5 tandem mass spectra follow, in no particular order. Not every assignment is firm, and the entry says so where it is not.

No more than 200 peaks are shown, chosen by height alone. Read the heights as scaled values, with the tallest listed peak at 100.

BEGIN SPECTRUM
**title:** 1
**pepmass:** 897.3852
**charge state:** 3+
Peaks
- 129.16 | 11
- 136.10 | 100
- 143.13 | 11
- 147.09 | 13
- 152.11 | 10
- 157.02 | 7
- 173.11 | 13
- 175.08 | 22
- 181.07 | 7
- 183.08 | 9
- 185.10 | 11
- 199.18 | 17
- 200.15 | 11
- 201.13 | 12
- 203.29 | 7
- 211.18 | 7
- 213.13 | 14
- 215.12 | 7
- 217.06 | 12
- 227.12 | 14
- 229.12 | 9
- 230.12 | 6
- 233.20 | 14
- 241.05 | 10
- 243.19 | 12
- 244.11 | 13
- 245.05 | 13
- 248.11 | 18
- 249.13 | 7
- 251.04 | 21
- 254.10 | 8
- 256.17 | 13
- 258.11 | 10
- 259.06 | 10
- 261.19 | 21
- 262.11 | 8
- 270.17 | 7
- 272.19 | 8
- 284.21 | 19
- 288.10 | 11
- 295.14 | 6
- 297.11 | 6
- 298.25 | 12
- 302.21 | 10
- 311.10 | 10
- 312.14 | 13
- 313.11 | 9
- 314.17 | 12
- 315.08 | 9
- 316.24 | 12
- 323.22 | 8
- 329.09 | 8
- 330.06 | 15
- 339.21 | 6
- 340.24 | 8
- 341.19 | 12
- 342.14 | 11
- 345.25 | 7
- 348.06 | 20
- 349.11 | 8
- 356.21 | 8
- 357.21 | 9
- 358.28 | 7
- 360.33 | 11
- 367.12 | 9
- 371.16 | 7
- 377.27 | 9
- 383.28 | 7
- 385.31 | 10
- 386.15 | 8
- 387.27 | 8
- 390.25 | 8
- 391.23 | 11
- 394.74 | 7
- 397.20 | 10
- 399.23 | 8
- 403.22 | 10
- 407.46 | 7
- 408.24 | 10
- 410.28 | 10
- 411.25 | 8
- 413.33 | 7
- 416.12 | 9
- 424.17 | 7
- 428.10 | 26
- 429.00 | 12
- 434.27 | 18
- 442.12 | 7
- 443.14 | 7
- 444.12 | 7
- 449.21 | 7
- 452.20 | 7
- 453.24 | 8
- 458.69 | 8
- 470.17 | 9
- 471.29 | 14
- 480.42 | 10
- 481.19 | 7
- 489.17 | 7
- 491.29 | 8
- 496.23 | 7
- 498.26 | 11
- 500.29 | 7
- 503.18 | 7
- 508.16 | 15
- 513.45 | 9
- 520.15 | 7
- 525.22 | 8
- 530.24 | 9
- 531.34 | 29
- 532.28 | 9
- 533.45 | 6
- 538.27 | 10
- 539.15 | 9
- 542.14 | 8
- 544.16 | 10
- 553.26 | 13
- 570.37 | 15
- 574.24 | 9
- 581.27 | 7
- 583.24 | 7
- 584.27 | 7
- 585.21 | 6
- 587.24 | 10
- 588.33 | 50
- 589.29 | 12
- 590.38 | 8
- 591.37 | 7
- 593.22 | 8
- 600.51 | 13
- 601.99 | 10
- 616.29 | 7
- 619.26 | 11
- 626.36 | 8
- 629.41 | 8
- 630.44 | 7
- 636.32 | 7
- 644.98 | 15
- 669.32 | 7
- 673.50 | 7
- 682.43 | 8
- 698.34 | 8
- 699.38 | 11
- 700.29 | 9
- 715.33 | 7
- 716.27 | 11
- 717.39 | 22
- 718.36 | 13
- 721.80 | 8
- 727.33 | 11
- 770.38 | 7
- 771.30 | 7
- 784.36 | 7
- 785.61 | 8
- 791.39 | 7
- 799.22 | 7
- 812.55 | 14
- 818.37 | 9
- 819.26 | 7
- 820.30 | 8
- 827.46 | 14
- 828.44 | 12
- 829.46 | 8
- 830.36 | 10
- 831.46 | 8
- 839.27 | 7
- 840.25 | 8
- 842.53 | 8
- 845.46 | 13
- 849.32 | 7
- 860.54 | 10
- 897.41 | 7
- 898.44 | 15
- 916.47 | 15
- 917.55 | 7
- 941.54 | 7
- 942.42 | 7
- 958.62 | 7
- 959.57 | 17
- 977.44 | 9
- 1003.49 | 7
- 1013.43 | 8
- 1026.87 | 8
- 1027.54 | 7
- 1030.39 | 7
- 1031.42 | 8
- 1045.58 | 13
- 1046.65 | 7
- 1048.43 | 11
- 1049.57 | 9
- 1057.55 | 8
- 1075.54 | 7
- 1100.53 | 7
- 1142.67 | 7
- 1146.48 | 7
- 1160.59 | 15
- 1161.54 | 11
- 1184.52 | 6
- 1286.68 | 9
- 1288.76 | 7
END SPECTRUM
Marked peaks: y1 +K at 147.09; y2 +T at 248.11; y3 +E at 377.27; y4 +G at 434.27; y5 +P at 531.34; y6 +G at 588.33; y7 +E at 717.39; y8 +Q at 845.46; y9 +A at 916.47; y10 +E at 1045.58; y11 +D at 1160.59; b2 +ET[Phospho] at 311.10; b5 +FAS at 616.29; b10 at 1146.48; y1-H2O at 129.16; y6-H2O at 570.37; y7-H2O at 699.38; y8-H2O at 827.46; y10-H2O at 1027.54; b2-H3PO4 at 213.13; b9-H3PO4 at 977.44; b10-H3PO4 at 1048.43; y5 iso1 at 532.28; y6 iso1 at 589.29; y7 iso1 at 718.36; y9 iso1 at 917.55; y10 iso1 at 1046.65
Ranking:
* ET[Phospho]FASDTNEALASLDEAQEGPGETK, 45%
* ETFAS[Phospho]DTNEALASLDEAQEGPGETK, 25%
* ETFASDTNEALAS[Phospho]LDEAQEGPGETK, 15%
* ETFASDT[Phospho]NEALASLDEAQEGPGETK, 10%
The doubt is over which residue is modified.
Protein: Phosphorylated adapter RNA export protein (Phax, Q9JJT9) | Residues: 343-367

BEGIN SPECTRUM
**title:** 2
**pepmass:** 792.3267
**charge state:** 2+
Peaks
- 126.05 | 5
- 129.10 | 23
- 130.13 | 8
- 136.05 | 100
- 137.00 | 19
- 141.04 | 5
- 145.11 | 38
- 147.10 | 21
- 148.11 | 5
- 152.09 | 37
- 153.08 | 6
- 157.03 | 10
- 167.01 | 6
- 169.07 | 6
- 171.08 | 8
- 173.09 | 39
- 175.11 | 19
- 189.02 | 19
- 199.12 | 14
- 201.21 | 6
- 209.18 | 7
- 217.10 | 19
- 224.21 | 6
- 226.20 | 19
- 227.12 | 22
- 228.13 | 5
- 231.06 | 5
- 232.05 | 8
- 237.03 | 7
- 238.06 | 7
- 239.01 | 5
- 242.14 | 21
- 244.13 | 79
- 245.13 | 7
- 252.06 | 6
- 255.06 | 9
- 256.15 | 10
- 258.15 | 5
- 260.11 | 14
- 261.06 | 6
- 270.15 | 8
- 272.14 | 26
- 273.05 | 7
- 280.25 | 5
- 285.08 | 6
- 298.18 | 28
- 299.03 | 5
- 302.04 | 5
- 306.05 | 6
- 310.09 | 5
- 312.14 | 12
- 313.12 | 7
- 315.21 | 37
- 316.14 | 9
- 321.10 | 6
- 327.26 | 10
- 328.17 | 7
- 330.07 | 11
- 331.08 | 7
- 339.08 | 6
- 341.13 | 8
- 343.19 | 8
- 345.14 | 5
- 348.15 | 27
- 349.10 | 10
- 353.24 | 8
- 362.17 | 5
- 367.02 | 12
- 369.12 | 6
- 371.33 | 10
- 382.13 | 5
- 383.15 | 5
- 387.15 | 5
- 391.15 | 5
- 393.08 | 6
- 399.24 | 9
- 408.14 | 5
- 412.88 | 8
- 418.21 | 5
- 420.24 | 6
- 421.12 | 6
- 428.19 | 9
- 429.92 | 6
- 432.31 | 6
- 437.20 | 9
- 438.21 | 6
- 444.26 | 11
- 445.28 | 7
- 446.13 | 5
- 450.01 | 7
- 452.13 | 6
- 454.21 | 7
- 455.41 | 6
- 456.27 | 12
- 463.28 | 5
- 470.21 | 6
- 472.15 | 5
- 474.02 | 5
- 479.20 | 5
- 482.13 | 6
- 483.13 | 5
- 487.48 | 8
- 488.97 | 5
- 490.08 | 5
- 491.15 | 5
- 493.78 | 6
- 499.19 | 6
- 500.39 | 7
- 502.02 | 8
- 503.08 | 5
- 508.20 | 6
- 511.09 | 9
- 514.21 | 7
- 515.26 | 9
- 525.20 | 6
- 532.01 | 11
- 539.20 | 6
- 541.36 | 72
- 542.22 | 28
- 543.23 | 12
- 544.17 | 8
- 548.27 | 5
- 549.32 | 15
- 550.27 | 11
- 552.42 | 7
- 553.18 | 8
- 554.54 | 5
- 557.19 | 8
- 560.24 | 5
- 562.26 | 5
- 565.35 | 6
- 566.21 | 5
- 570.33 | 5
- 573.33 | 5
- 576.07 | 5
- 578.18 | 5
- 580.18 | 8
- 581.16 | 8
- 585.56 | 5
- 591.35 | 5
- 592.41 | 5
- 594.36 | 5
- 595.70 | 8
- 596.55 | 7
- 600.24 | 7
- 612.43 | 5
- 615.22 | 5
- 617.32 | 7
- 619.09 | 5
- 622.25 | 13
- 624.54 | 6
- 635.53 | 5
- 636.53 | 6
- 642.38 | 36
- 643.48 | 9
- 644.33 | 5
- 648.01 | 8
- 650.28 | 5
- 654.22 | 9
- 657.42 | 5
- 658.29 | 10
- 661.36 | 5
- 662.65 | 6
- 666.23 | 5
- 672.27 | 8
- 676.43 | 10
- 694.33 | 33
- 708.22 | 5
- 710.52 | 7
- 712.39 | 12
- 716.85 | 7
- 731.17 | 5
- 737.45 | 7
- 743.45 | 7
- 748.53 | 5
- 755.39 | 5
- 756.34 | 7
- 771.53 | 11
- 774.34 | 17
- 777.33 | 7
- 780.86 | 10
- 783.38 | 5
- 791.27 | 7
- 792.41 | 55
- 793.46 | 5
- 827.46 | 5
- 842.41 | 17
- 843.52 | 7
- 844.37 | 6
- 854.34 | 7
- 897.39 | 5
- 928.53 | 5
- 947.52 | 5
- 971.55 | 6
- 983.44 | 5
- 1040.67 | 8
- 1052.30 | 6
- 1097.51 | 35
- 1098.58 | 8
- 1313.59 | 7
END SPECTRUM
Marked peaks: y1 +K at 147.10; y2 +P at 244.13; y3 +A at 315.21; y4 +E at 444.26; y5 +P at 541.36; y6 +T at 642.38; y7 +E at 771.53; y8 +A at 842.41; y9 +E at 971.55; b2 +TA at 173.09; b3 +S at 260.11; y1-H2O at 129.10; y2-H2O at 226.20; y2-NH3 at 227.12; y3-NH3 at 298.18; y11-H3PO4 at 1097.51; y11-H3PO4^2 at 549.32; y13-H3PO4 at 1313.59; b3-H2O at 242.14; b5-H2O at 428.19; b6-H3PO4 at 515.26; b9-H3PO4 at 844.37; a2 at 145.11; a5 at 418.21; y5 iso1 at 542.22; y6 iso1 at 643.48; y8 iso1 at 843.52; y11-H3PO4 iso1 at 1098.58
Ranking:
* TASEGS[Phospho]EAETPEAPK, 90%
* TAS[Phospho]EGSEAETPEAPK, 5%
The doubt is over which residue is modified.
Backbone bonds with an ion: 11 of 14 | Protein: La-related protein 7 (Larp7, Q05CL8) | Residues: 251-265

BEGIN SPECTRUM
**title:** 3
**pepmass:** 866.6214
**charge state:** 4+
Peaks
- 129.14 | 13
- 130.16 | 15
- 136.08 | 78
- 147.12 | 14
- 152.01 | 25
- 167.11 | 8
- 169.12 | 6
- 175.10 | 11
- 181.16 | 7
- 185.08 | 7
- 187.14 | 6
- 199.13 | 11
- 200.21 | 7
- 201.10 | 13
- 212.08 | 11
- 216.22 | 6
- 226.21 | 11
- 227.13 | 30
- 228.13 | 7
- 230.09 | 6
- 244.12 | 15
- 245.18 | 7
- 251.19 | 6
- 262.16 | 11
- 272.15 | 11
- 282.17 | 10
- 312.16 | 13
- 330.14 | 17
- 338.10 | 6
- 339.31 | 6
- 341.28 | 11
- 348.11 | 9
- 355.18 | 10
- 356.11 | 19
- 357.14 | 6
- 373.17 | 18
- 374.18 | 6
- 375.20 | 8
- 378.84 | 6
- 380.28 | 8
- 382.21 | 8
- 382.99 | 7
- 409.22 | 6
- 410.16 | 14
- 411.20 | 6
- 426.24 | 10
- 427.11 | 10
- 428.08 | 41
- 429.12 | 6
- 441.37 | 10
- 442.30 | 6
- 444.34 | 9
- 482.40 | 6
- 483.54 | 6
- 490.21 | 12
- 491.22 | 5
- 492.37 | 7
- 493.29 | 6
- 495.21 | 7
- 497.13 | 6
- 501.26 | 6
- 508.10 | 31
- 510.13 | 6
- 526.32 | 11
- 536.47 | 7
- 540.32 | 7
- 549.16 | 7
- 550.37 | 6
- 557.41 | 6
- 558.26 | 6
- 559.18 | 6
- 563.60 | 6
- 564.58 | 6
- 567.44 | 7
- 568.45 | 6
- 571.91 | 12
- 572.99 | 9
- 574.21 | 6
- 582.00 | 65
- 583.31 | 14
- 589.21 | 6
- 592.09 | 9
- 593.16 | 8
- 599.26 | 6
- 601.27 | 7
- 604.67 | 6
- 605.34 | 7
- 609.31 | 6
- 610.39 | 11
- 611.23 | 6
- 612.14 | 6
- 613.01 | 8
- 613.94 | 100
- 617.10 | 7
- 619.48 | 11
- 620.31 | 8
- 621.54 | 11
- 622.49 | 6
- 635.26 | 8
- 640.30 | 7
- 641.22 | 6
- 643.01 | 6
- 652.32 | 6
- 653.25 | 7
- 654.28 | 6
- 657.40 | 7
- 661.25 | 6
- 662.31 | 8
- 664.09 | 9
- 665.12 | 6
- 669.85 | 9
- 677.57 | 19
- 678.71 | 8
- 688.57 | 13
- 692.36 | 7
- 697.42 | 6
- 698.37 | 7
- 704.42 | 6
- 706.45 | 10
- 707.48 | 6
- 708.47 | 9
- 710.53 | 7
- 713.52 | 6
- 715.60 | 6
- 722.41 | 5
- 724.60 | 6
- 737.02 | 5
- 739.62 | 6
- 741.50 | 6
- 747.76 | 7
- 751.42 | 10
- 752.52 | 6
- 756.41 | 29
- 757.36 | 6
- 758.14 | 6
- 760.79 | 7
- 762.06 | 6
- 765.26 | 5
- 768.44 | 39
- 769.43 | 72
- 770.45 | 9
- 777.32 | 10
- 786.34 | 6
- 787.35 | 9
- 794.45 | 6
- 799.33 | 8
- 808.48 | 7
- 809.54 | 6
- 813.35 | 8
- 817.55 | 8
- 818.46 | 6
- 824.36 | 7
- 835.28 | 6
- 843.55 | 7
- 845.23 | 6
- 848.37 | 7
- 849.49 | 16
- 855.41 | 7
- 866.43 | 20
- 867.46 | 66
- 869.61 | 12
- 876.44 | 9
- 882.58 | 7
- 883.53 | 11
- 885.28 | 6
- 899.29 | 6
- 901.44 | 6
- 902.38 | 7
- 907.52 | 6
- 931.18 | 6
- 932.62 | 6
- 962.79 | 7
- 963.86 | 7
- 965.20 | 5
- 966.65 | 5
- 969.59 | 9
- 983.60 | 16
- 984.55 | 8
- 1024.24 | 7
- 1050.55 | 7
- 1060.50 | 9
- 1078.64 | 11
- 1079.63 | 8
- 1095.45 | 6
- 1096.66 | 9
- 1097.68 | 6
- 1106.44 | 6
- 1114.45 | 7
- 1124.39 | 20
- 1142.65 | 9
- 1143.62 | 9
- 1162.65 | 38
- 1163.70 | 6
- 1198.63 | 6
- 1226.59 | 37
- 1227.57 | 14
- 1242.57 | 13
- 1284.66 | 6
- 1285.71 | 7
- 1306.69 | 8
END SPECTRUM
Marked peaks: y1 +K at 147.12; y2 +D at 262.16; y3 +L at 375.20; y4 +D at 490.21; y5 +E at 619.48; y6 +H at 756.41; y7 +I at 869.61; y8 +N at 983.60; y9 +L at 1096.66; y11 +ST at 1284.66; y15^2 at 849.49; y21^2 at 1226.59; b2 +QD at 244.12; b3 +E at 373.17; b4 +A at 444.34; b7 +PEV at 769.43; y1-H2O at 129.14; y1-NH3 at 130.16; y9-H2O at 1078.64; b2-NH3 at 227.13; b3-H2O at 355.18; b3-NH3 at 356.11; b4-H2O at 426.24; b3-NH3 iso1 at 357.14; b3 iso1 at 374.18; y6 iso1 at 757.36; y8 iso1 at 984.55; y9-H2O iso1 at 1079.63; y9 iso1 at 1097.68
Ranking:
* QDEAPEVDKHS[Phospho]GS[Phospho]PENLGESTLNIHEDLDK, 65%
* QDEAPEVDKHSGS[Phospho]PENLGES[Phospho]TLNIHEDLDK, 20%
* QDEAPEVDKHSGS[Phospho]PENLGEST[Phospho]LNIHEDLDK, 5%
The doubt is over which residue is modified.
Protein: Nuclear receptor coactivator 7 (Ncoa7, Q6DFV7) | Residues: 488-517

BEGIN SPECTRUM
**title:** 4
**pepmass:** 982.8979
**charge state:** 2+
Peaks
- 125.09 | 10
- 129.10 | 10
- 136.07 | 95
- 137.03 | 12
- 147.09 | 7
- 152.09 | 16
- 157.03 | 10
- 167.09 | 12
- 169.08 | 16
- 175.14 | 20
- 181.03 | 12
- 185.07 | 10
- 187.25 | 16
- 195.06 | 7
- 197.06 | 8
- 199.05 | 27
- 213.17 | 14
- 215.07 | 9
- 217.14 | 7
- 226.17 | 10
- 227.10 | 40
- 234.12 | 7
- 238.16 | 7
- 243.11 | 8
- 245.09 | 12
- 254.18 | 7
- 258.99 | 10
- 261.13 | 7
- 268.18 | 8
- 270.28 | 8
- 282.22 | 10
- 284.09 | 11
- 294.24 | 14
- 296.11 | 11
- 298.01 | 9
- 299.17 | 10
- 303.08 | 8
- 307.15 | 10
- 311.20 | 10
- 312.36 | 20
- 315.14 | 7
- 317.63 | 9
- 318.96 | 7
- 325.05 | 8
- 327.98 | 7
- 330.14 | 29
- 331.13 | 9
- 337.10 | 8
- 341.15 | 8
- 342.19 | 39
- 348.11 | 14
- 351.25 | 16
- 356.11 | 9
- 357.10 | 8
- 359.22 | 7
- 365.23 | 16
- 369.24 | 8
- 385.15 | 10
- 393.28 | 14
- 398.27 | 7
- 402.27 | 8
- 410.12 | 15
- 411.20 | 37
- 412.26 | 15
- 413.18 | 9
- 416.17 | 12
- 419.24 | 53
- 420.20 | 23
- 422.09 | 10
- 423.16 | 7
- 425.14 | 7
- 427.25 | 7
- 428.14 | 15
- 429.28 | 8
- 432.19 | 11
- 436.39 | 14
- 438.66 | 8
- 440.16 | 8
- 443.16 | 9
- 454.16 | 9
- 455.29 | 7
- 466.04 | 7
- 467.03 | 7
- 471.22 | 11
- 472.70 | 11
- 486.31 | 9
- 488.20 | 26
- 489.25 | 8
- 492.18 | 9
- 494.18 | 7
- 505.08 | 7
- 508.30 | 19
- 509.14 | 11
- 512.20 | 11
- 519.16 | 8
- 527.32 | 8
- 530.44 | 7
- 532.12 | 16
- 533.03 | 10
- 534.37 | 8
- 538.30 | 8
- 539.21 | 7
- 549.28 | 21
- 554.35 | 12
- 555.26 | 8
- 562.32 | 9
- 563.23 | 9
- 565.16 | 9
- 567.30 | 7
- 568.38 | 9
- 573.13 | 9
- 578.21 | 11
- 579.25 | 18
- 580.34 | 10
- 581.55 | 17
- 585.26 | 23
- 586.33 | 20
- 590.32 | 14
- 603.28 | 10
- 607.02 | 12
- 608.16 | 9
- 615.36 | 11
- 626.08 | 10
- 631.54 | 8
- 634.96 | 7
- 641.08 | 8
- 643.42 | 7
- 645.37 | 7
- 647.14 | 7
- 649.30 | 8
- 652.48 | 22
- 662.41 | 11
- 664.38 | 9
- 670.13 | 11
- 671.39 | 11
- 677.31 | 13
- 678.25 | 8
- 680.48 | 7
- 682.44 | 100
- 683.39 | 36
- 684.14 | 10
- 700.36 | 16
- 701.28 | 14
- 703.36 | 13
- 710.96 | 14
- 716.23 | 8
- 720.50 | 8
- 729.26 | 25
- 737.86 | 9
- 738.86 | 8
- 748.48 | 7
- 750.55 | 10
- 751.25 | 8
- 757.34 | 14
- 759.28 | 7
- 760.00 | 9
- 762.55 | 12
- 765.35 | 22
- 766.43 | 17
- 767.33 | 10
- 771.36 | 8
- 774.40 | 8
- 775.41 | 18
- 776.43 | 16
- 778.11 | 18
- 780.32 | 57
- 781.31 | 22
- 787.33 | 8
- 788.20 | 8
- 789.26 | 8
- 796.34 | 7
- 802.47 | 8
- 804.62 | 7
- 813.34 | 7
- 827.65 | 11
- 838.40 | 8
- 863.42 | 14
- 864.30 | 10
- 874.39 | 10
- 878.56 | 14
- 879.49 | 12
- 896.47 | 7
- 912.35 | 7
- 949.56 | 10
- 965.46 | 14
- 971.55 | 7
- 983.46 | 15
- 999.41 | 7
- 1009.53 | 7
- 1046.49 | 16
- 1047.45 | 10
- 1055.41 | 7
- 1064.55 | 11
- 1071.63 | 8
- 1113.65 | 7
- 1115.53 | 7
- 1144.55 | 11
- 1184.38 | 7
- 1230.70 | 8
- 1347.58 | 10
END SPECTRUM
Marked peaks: y1 +R at 175.14; y3 +PF at 419.24; y4 +S[Phospho] at 586.33; y5 +P at 683.39; y6 +P at 780.32; y3-NH3 at 402.27; y6-H3PO4 at 682.44; y7-H3PO4 at 863.42; y10-H3PO4 at 1144.55; b3-H2O at 294.24; b5-H2O at 538.30; a2 at 187.25; y6 iso1 at 781.31
Ranking:
* LTPEDS[Phospho]PALT[Phospho]PPS[Phospho]PFR, 35%
* LT[Phospho]PEDSPALT[Phospho]PPS[Phospho]PFR, 35%
* LT[Phospho]PEDS[Phospho]PALTPPS[Phospho]PFR, 25%
The doubt is over which residue is modified.
Protein: Metabotropic glutamate receptor 1 (Grm1, P97772) | Residues: 1142-1157

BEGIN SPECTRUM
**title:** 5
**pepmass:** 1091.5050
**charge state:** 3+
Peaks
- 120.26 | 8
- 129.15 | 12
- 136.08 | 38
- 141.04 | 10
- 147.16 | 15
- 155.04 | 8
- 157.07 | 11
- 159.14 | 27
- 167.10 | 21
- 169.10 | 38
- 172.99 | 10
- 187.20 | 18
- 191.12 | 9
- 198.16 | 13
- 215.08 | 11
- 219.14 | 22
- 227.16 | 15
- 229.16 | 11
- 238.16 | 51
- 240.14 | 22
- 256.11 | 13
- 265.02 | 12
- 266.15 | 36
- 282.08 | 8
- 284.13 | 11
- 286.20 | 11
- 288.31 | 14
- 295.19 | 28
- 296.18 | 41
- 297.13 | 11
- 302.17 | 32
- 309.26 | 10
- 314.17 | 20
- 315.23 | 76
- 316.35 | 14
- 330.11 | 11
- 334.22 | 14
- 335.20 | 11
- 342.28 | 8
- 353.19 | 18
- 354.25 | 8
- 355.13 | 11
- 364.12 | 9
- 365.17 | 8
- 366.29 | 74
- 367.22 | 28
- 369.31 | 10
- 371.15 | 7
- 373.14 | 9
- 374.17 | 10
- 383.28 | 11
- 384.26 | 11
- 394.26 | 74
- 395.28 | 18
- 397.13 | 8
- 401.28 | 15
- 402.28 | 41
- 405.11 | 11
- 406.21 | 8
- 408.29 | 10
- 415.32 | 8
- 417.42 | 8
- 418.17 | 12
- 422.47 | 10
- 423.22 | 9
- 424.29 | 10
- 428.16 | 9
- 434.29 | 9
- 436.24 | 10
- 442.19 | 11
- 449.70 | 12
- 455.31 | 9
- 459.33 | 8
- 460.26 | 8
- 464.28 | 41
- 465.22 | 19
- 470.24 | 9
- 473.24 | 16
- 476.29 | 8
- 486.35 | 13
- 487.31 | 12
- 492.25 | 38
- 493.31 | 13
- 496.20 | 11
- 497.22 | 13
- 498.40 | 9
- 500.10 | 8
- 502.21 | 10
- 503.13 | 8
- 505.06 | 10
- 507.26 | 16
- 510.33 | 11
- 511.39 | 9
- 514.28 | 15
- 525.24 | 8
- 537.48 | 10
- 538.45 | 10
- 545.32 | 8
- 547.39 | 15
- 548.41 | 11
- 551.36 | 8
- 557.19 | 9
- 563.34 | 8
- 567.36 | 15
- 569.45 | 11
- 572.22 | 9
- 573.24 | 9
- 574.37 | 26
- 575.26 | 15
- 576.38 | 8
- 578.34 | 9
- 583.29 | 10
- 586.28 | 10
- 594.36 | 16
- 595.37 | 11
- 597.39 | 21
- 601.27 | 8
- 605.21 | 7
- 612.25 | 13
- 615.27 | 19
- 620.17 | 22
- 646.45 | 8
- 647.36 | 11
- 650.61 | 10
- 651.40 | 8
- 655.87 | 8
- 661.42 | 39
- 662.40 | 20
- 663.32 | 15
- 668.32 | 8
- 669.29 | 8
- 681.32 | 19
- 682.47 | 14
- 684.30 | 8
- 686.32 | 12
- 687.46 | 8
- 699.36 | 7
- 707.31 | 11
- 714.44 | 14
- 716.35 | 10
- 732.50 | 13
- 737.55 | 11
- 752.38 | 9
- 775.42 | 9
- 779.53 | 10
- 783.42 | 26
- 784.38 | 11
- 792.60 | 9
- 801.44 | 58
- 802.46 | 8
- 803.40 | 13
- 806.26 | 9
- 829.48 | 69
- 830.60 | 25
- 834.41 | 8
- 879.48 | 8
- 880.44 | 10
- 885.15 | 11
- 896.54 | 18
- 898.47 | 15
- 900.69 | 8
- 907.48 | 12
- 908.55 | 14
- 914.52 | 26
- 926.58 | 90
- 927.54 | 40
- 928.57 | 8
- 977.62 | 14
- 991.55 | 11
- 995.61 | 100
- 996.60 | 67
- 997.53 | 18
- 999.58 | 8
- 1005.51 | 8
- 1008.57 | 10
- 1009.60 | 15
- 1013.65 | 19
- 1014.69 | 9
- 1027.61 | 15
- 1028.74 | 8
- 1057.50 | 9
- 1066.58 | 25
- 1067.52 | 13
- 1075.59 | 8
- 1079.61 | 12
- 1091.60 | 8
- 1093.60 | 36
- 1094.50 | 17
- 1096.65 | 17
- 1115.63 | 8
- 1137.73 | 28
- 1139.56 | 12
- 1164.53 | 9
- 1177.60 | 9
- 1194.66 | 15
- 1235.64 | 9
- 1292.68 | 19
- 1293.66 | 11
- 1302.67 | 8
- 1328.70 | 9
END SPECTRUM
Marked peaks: y1 +K at 147.16; y3 +PA at 315.23; y4 +S at 402.28; y5 +A at 473.24; y6 +T at 574.37; y7 +S at 661.42; y8 +A at 732.50; y9 +P at 829.48; y9^2 at 415.32; y11 +PS[Phospho] at 1093.60; y12 +A at 1164.53; y13 +A at 1235.64; y17^2 at 834.41; b2 +GA at 129.15; b3 +S[Phospho] at 296.18; b5 +PV at 492.25; b10 at 1005.51; b12 +TA at 1177.60; b13 +D at 1292.68; b16^2 +LLS at 803.40; y4-H2O at 384.26; y5-H2O at 455.31; y8-H2O at 714.44; y11-H3PO4 at 995.61; y12-H3PO4 at 1066.58; b3-H3PO4 at 198.16; b5-H3PO4 at 394.26; b10-H3PO4 at 907.48; b11-H3PO4 at 1008.57; b12-H3PO4 at 1079.61; b13-H3PO4 at 1194.66; a5 at 464.28; F immonium at 120.26; b5-H3PO4 iso1 at 395.28; b5 iso1 at 493.31; y7 iso1 at 662.40; y9 iso1 at 830.60; y11-H3PO4 iso1 at 996.60; y12-H3PO4 iso1 at 1067.52; y11 iso1 at 1094.50; b13 iso1 at 1293.66
Ranking:
* GAS[Phospho]PVPESSLTADLLSVDAFAAPS[Phospho]PASTASPAK, 65%
* GASPVPESSLTADLLS[Phospho]VDAFAAPS[Phospho]PASTASPAK, 10%
* GASPVPESS[Phospho]LTADLLSVDAFAAPS[Phospho]PASTASPAK, 10%
* GASPVPESSLT[Phospho]ADLLSVDAFAAPS[Phospho]PASTASPAK, 5%
The doubt is over which residue is modified.
Protein: Clathrin coat assembly protein AP180 (Snap91, Q61548) | Residues: 598-630

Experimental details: Organism of origin: Mus musculus. The instrument used was Orbitrap Fusion Lumos. The fragment scans are low resolution (about ±0.5 m/z).